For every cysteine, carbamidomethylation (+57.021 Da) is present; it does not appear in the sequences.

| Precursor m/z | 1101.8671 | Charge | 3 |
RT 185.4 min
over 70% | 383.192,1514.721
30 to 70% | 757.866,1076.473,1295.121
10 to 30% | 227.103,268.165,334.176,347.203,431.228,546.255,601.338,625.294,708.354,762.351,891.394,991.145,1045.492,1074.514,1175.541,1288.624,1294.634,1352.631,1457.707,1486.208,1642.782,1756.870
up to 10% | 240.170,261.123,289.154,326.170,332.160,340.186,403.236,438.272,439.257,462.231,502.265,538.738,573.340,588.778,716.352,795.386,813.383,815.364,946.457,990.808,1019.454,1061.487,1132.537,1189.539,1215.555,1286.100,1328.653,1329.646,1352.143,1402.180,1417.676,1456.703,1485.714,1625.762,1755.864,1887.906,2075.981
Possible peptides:
- GIYPAVDPLDSTSTMLQPEIVGQEHYDTAR - confident, 99%
Chemical formula: C144H223N37O50S
Mass error: +0.9 ppm
Share of listed intensity explained: 64%
Cleavages seen: 18 of 29
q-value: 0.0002
Measured neutral mass: 3302.579 Da
Order not shown by the fragments: G1-Y3, D7-L9, D10-T14, P18-E19, T28-R30
Explained peaks: 227.103 internal PE, 261.123 internal YP, 268.165 internal PAV, 326.170 internal DPL, 332.160 internal YPA, 334.176 b3, 340.186 internal PEI, 347.203 y3, 383.192 internal PAVD, 403.236 a4, 431.228 b4, 439.257 internal PEIV, 462.231 y4, 502.265 b5, 538.738 y9(2+), 573.340 a6, 601.338 b6, 625.294 y5, 757.866 y13(2+), 762.351 y6, 813.383 y14-NH3(2+), 891.394 y7, 990.808 y27(3+), 1019.454 y8, 1076.473 y9, 1175.541 y10, 1189.539 y21(2+), 1286.100 y23-NH3(2+), 1288.624 y11, 1417.676 b14, 1485.714 y27(2+), 1514.721 y13, 1625.762 y14-NH3, 1642.782 y14, 1755.864 y15, 1756.870 y15 13C

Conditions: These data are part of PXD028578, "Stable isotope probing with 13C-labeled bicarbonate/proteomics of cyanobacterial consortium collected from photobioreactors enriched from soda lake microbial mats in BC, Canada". Species of origin: Phormidium sp. OSCR. The sample: material: cell pellet; treatment: 13C-bicarbonate (2% 13C); setting: stirred photobioreactor, 16:8 h light:dark. For digestion, trypsin was used. Instrument: Q Exactive (fragmentation by HCD).